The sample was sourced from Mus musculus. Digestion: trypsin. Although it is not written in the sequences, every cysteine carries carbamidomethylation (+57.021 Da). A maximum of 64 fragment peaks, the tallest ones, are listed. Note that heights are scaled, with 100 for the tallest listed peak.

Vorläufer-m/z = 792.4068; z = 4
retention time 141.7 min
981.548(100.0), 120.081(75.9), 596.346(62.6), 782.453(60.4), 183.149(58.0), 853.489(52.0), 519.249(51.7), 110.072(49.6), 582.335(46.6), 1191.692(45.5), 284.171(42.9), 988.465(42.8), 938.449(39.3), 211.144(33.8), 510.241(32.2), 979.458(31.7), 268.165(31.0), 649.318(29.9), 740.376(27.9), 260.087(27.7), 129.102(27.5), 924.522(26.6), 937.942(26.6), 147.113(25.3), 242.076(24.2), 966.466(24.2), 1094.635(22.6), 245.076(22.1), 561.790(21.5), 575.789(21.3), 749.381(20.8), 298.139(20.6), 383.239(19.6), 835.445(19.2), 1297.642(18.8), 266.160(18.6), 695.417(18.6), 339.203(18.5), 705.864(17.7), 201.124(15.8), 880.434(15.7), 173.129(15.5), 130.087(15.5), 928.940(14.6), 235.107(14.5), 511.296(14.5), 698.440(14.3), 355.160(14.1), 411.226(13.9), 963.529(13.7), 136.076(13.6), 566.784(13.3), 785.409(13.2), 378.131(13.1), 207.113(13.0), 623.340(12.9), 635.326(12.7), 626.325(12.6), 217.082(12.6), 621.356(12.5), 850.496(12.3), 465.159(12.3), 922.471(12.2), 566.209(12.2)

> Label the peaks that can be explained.
147.113 y(1) +K | 284.171 y(2) +H | 383.239 y(3) +V | 511.296 y(4) +Q | 582.335 y(5) +A | 695.417 y(6) +L | 782.453 y(7) +S | 853.489 y(8) +A | 924.522 y(9) +A | 981.548 y(10) +G | 1094.635 y(11) +L | 1191.692 y(12) +P | 596.346 y(12)²⁺ | 245.076 b(2) +ED | 785.409 b(7) | 922.471 b(8) +H | 519.249 b(9)²⁺ +D | 575.789 b(10)²⁺ +L | 1297.642 b(11) +F | 649.318 b(11)²⁺ | 705.864 b(12)²⁺ +L | 749.381 b(13)²⁺ +S | 880.434 b(15)²⁺ +FD | 937.942 b(16)²⁺ +D | 988.465 b(17)²⁺ +T | 129.102 y(1)-H2O | 130.087 y(1)-NH3 | 266.160 y(2)-H2O | 963.529 y(10)-H2O | 510.241 b(9)-H2O²⁺ | 566.784 b(10)-H2O²⁺ | 740.376 b(13)-H2O²⁺ | 928.940 b(16)-H2O²⁺ | 979.458 b(17)-H2O²⁺ | 217.082 a(2) | 173.129 int. LS-CO | 183.149 int. PL-CO | 201.124 int. LS | 207.113 int. SF-CO | 211.144 int. PL | 235.107 int. SF | 268.165 int. PLG | 339.203 int. PLGA | 378.131 int. FDD | 465.159 int. SFDD | 110.072 immonium H | 120.081 immonium F | 938.449 b(16)²⁺+i

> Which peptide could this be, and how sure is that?
1. EDLGKEIHDLFLSFDDTPLGAASLAQVHK	very strong

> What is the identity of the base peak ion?
m/z 981.548 is identified as y(10), representing the last 10 residues (GAASLAQVHK), charge 1+.

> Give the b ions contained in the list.
b2, b7, b8, b9, b10, b11, b12, b13, b15, b16 and b17.